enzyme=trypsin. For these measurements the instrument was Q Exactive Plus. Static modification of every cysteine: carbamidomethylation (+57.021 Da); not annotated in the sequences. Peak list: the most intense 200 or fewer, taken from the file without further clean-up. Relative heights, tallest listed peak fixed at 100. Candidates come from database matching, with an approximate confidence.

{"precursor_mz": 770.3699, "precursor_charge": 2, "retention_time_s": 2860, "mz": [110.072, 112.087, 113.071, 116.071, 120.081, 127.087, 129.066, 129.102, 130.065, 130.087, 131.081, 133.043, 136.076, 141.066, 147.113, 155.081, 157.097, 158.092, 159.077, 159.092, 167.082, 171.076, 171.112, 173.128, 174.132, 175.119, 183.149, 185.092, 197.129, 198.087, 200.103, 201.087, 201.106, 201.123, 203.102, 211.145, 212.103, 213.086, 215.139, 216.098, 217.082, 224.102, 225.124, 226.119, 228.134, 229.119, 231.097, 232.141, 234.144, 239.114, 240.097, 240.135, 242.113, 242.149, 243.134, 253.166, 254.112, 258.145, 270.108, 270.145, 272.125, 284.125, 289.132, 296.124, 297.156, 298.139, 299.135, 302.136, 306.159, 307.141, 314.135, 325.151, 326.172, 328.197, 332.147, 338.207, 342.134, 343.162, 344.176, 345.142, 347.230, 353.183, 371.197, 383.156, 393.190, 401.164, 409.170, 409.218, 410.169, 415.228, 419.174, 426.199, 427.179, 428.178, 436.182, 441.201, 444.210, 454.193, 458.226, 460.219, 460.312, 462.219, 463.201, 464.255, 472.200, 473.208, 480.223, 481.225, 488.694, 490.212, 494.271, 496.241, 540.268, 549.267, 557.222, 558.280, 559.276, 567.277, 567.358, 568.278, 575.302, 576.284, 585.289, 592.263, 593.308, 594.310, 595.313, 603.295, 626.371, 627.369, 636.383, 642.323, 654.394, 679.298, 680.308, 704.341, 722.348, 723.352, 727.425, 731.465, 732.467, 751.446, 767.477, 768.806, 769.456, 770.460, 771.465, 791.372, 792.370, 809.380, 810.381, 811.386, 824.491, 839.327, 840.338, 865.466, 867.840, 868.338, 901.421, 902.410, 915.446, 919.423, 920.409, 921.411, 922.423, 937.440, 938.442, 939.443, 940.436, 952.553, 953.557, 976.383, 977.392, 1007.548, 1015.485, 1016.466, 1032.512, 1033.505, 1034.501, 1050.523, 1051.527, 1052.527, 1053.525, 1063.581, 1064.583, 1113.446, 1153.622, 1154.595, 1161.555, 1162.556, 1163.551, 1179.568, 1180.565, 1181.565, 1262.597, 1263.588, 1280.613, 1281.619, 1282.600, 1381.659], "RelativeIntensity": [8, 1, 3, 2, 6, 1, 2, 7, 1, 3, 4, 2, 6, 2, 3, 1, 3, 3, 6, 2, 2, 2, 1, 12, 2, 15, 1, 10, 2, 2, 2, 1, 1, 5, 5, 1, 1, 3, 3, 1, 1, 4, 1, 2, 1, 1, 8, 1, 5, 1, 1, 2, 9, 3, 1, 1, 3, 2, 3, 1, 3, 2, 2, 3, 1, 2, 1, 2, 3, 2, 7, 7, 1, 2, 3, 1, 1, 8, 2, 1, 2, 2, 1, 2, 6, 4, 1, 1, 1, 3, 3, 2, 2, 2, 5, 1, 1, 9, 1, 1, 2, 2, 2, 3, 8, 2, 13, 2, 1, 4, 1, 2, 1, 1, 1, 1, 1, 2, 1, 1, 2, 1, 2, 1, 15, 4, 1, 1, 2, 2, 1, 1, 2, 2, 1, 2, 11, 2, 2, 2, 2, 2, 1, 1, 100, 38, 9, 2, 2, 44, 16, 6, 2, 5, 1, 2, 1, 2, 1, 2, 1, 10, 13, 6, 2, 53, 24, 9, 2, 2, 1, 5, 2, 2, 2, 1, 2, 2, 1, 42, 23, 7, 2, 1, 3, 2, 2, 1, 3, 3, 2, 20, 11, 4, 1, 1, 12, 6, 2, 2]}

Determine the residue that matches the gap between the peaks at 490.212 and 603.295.
For a gap of 113.083, the match is leucine or isoleucine (L/I), with residue mass 113.084.

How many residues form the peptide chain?
14 residues.

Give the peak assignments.
* 175.119 = y1+ +R
* 306.159 = y2+ +M
* 393.190 = y3+ +S
* 480.223 = y4+ +S
* 593.308 = y5+ +L
* 722.348 = y6+ +E
* 809.380 = y7+ +S
* 937.440 = y8+ +Q
* 1050.523 = y9+ +I
* 1179.568 = y10+ +E
* 1280.613 = y11+ +T
* 1381.659 = y12+ +T
* 159.077 = b2+ +AS
* 490.212 = b5+ +TTE
* 603.295 = b6+ +I
* 158.092 = y1-NH3+
* 289.132 = y2-NH3+
* 463.201 = y4-NH3+
* 575.302 = y5-H2O+
* 576.284 = y5-NH3+
* 704.341 = y6-H2O+
* 791.372 = y7-H2O+
* 919.423 = y8-H2O+
* 920.409 = y8-NH3+
* 460.219 = y8-H2O++
* 1032.512 = y9-H2O+
* 1161.555 = y10-H2O+
* 1262.597 = y11-H2O+
* 141.066 = b2-H2O+
* 242.113 = b3-H2O+
* 343.162 = b4-H2O+
* 472.200 = b5-H2O+
* 585.289 = b6-H2O+
* 131.081 = a2+
* 462.219 = a5+
* 173.128 = internal LS-CO
* 185.092 = internal TT-H2O
* 198.087 = internal QS-H2O
* 201.123 = internal LS
* 203.102 = internal TT
* 213.086 = internal TE-H2O
* 215.139 = internal EI-CO
* 216.098 = internal QS
* 217.082 = internal SE
* 225.124 = internal EI-H2O
* 231.097 = internal TE
* 242.149 = internal IQ
* 243.134 = internal EI
* 314.135 = internal TTE-H2O
* 332.147 = internal TTE
* 345.142 = internal QSE
* 419.174 = internal STTE
* 458.226 = internal EIQS
* 112.087 = Imm-R-NH3
* 174.132 = internal LS-CO 13C
* 473.208 = b5-H2O+ 13C
* 481.225 = y4+ 13C
* 594.310 = y5+ 13C
* 595.313 = y5+ 13C2
* 723.352 = y6+ 13C
* 792.370 = y7-H2O+ 13C
* 810.381 = y7+ 13C
* 811.386 = y7+ 13C2
* 921.411 = y8-NH3+ 13C
* 938.442 = y8+ 13C
* 939.443 = y8+ 13C2
* 1051.527 = y9+ 13C
* 1052.527 = y9+ 13C2
* 1053.525 = y9+ 13C3
* 1162.556 = y10-H2O+ 13C
* 1163.551 = y10-H2O+ 13C2
* 1180.565 = y10+ 13C
* 1181.565 = y10+ 13C2
* 1281.619 = y11+ 13C

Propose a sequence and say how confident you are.
ASTTEIQSELSSMR - 0.99

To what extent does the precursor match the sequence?
Computed m/z 770.3696, giving +0.4 ppm error.